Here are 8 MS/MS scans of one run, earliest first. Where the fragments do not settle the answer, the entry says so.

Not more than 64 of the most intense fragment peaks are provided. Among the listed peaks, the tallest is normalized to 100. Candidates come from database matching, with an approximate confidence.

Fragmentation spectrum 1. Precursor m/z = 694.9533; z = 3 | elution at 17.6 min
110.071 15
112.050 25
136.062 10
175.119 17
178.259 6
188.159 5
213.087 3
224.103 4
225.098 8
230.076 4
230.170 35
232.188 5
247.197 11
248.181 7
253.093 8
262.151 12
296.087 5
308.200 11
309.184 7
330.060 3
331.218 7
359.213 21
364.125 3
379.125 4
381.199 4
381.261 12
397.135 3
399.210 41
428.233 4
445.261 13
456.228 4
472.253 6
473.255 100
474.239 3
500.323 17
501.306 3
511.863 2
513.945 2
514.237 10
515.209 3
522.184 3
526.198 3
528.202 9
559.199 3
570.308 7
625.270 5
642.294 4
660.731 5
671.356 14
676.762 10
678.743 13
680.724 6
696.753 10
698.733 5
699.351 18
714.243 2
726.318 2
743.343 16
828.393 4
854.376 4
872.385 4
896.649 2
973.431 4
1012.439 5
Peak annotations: y1 175.119, y2 262.151, y3 399.210, y4 514.237, y5 642.294, y6 743.343, y7 872.385, y8 973.431, b1 359.213, b2 473.255, b3 570.308, b4 699.351, b5 828.393, y3-H2O 381.199, y5-NH3 625.270, y6-NH3 726.318, y7-H2O 854.376, b2-NH3 456.228, b7-H3PO4 1012.439, a1 331.218, a2 445.261, a4 671.356, internal-HS 225.098, internal-DH 253.093, immonium H 110.071, intact tag 230.170
Best match: (tmt)-ENPEES(ph)DTETQDHSR
Confidence in the match: confident

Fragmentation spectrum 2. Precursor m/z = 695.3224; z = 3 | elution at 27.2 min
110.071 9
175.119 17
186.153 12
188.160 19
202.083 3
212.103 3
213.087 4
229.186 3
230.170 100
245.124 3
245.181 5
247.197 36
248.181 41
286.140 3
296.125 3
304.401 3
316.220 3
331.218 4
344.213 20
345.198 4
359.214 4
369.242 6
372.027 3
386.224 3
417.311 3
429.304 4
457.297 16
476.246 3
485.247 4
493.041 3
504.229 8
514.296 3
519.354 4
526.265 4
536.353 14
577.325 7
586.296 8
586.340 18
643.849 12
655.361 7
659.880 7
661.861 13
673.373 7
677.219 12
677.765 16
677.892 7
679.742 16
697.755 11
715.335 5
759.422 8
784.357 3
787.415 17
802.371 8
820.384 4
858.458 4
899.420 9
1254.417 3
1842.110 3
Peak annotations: y1 175.119, b1 344.213, b2 457.297, b3 586.340, b4 673.373, b5 787.415, b6 858.458, y2-NH3 245.124, y5-H3PO4 485.247, y6-H3PO4 586.296, y7-H3PO4 715.335, y8-H3PO4 802.371, y9-H3PO4 899.420, b4-H2O 655.361, a1 316.220, a2 429.304, a5 759.422, internal-TPS 286.140, intact tag 230.170
Best match: (tmt)-NLESNAQTPSETGS(ph)PSR
Confidence in the match: probable
Competing matches: (tmt)-NLESNAQTPSETGSPS(ph)R (unlikely); (tmt)-NLESNAQTPSET(ph)GSPSR (unlikely)

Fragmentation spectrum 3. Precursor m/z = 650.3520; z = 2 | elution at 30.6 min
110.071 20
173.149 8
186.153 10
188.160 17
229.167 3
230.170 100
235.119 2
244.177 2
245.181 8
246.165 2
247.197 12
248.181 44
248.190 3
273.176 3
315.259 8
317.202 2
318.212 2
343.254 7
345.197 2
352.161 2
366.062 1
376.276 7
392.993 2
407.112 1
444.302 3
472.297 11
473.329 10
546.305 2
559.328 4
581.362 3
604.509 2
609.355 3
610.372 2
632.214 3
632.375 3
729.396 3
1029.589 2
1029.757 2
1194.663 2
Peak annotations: y1 376.276, y2 473.329, b1 343.254, b2 472.297, b3 559.328, b5-H3PO4 729.396, a1 315.259, a2 444.302, intact tag 230.170
Best match: (tmt)-LESTS(ph)PK(tmt)
Confidence in the match: possible
Competing matches: (tmt)-LEST(ph)SPK(tmt) (unlikely); (tmt)-IEST(ph)SPK(tmt) (unlikely)

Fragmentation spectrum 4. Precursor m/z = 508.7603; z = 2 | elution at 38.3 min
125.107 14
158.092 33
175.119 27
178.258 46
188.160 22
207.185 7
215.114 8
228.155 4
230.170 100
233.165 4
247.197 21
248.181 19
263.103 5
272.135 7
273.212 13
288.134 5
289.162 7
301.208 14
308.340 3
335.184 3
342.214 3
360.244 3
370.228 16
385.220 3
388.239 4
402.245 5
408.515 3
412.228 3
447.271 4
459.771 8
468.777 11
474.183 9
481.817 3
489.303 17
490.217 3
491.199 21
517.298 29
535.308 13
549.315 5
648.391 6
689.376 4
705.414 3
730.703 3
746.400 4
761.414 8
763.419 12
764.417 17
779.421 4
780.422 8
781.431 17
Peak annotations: y1 175.119, y3 289.162, y4 402.245, y5 549.315, b1 301.208, y1-NH3 158.092, y2-NH3 215.114, y3-NH3 272.135, y4-NH3 385.220, b2-H3PO4 370.228, b3-H3PO4 517.298, a1 273.212, p-H3PO4^2+ 459.771, intact tag 230.170
Best match: (tmt)-AS(ph)FLGGR
Confidence in the match: confident

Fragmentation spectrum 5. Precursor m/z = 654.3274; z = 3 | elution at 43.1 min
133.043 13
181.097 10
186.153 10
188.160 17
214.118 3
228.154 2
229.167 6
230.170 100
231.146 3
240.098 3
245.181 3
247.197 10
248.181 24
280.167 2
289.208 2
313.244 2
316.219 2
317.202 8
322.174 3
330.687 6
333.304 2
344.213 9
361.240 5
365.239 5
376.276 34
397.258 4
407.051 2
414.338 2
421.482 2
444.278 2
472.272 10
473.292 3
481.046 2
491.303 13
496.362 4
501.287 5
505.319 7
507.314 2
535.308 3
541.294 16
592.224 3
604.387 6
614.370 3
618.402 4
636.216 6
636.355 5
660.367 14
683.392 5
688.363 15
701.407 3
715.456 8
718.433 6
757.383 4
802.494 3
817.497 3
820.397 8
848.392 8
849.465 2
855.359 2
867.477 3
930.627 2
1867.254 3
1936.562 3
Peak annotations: y1 376.276, y2 491.303, y3 604.387, y4 718.433, y5 817.497, b1 344.213, b2 472.272, y2-H2O 473.292, y4-NH3 701.407, b3-H3PO4 541.294, b4-H3PO4 688.363, b5-H3PO4 848.392, a1 316.219, a2 444.278, immonium C(cam) 133.043, intact tag 230.170
Best match: (tmt)-NQS(ph)FC(cam)PTVNLDK(tmt)
Confidence in the match: confident

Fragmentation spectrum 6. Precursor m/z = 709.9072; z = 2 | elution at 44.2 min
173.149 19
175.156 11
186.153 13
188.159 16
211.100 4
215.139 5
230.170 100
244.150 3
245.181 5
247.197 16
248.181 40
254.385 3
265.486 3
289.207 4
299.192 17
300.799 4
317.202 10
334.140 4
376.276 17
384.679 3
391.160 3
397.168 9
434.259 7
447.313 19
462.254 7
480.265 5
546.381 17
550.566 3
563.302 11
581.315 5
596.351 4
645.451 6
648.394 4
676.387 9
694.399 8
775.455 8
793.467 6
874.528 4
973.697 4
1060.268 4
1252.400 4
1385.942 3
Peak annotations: y1 376.276, y2 447.313, y3 546.381, y4 645.451, b1 317.202, b2 480.265, b2-H2O 462.254, b3-H3PO4 563.302, b4-H3PO4 676.387, b5-H3PO4 775.455, b6-H3PO4 874.528, a1 289.207, intact tag 230.170
Best match: (tmt)-SYT(ph)LVVAK(tmt)
Confidence in the match: likely
Competing matches: (tmt)-S(ph)YTLVVAK(tmt) (unlikely)

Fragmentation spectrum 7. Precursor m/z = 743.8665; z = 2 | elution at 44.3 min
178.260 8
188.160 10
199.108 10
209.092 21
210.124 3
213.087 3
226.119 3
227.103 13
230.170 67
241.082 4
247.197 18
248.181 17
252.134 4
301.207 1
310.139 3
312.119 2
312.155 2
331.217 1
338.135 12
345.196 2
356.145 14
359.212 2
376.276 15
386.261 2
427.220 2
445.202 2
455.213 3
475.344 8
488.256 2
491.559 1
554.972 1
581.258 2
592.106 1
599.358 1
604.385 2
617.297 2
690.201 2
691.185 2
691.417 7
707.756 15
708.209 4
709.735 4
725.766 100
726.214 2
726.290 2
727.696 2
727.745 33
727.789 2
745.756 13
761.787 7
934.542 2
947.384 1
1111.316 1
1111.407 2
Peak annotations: y1 376.276, y2 475.344, y3 604.385, y4 691.417, y7 934.542, b2-H3PO4 227.103, b3-H3PO4 356.145, b4-H3PO4 455.213, intact tag 230.170
Best match: (ac)-TT(ph)EVGSVSEVK(tmt)
Confidence in the match: possible
Competing matches: (ac)-T(ph)TEVGSVSEVK(tmt) (unlikely)

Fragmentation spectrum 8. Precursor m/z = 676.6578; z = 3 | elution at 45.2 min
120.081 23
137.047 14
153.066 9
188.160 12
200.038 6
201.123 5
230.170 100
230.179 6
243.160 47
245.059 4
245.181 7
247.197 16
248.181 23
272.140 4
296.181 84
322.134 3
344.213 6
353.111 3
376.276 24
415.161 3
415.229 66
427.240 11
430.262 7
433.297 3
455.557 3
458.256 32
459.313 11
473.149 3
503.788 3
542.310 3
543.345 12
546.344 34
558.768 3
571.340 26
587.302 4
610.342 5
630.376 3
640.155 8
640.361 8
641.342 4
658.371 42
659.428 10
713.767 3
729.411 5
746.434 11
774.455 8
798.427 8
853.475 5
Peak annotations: y1 376.276, y3 610.342, b1 344.213, b2 458.256, b3 571.340, b4 658.371, b5 729.411, y2-CH4SO 459.313, y3-CH4SO 546.344, y4-CH4SO 659.428, y5-CH4SO 774.455, b4-H2O 640.361, b4-NH3 641.342, b6-H3PO4 798.427, a2 430.262, a3 543.345, a4 630.376, immonium F 120.081, intact tag 230.170
Best match: (tmt)-NNLSAS(ph)M(ox)FDLSM(ox)K(tmt)
Confidence in the match: probable

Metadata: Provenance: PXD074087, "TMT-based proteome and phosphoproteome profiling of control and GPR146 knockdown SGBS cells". The sample was prepared from Homo sapiens. Recorded for this sample: strain: SGBS; material: preadipocyte cells; extract: TiO2-enriched phosphopeptides; multiplexed conditions: control and GPR146 knockdown, 3 replicates each. The digesting enzyme was trypsin. For these measurements the instrument was Orbitrap Fusion Lumos and fragmentation was done by HCD.